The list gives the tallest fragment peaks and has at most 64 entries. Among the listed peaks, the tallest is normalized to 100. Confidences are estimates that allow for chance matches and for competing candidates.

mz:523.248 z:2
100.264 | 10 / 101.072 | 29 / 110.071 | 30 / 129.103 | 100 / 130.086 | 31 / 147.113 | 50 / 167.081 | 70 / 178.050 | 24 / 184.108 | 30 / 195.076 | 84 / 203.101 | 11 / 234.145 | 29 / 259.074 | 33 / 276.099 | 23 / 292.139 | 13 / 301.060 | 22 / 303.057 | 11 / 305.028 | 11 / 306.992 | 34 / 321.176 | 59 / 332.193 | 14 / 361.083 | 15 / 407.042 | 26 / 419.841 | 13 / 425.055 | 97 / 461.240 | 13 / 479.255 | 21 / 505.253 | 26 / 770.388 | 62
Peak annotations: 147.113 (y1 +K), 332.193 (y3 +GQ), 479.255 (y4 +F), 770.388 (y7 +PGH), 276.099 (b2 +QM(+15.99)), 129.103 (y1-18), 130.086 (y1-17), 259.074 (b2-17), 101.072 (a1), 292.139 (internal PGH), 110.071 (immonium H)
Leading candidate: QM(+15.99)PGHFGQK
Confidence: confident, 99%
PTMs: oxidation on M2; Theoretical neutral mass: 1044.4811 Da; Matched intensity: 41%; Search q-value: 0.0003

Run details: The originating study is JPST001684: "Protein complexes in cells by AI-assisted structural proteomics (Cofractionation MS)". Organism: Bacillus subtilis subsp. subtilis str. 168. Experimental condition: strain: 168. Digestion protease: trypsin. Measurements were performed with Q Exactive as the instrument.